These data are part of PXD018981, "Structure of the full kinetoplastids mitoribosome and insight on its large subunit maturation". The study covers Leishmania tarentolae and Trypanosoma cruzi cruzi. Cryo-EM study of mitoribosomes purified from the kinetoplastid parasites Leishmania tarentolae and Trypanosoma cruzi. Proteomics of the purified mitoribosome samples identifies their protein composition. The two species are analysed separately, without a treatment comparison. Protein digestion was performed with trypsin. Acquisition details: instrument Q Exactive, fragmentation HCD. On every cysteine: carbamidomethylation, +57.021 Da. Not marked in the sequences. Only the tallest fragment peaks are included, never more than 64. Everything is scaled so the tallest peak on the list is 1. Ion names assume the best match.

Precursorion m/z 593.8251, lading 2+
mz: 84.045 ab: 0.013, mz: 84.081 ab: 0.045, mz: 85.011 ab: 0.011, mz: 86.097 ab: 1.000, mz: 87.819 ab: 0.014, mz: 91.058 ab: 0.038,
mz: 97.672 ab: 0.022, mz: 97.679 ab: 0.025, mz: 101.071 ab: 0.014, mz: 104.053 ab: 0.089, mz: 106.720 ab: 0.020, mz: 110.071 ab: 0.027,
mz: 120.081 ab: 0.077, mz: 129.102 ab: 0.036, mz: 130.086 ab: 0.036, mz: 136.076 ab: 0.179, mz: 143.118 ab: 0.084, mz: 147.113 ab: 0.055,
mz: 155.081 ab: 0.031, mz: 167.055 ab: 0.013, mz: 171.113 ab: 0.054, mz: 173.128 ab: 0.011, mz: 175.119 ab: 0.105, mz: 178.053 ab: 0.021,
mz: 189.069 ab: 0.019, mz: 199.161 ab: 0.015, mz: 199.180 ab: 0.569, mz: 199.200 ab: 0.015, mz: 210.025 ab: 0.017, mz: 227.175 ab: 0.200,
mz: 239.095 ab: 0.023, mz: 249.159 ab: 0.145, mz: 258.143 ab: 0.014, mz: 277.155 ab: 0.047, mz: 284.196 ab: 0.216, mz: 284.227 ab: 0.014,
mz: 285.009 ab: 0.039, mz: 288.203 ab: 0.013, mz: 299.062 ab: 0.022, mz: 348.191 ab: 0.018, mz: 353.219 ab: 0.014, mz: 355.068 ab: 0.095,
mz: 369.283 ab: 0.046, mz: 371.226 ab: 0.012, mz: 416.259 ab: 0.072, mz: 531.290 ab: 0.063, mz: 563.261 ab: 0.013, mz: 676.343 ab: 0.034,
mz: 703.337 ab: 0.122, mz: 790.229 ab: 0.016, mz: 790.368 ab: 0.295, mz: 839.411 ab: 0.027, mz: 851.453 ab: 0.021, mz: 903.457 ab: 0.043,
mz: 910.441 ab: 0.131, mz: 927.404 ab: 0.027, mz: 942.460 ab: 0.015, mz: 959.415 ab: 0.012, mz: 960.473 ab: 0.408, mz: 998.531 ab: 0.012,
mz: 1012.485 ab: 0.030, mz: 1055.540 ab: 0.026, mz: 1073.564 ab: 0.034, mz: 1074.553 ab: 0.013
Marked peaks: immonium Q-NH3 (84.045), immonium L/I (86.097), immonium Q (101.071), int(LG-CO) (143.118), int(LG) (171.113), y(1) (175.119), a(2) (199.180), b(2) (227.175), int(GLS) (258.143), b(3) (284.196), y(2) (288.203), int(LGLS) (371.226), y(3) (416.259), y(4) (531.290), y(6) (703.337), y(7) (790.368), y(8) (903.457), y(9)-H2O (942.460), y(9) (960.473), y(10)-H2O (1055.540), y(10) (1073.564)
Sequences that fit:
- LLGLSGDDQLR - 0.99
PTMs: none; Formula: C50H87N15O18; Calculated monoisotopic mass: 1185.6354 Da; Share of listed intensity explained: 68%; Backbone bonds with an ion: 9 of 10; Source protein: Uncharacterized protein (LtaPh_2108900, A0A640KGJ5); Position in protein: 84-94; Measured neutral mass: 1185.636 Da
Likely co-fragmented peptide: YIAYLQMER/2 at m/z 593.80, with b(2) (277.155), b(3) (348.191), y(4) (563.261), y(5) (676.343), y(6) (839.411), y(7) (910.441), b(8) (1012.485)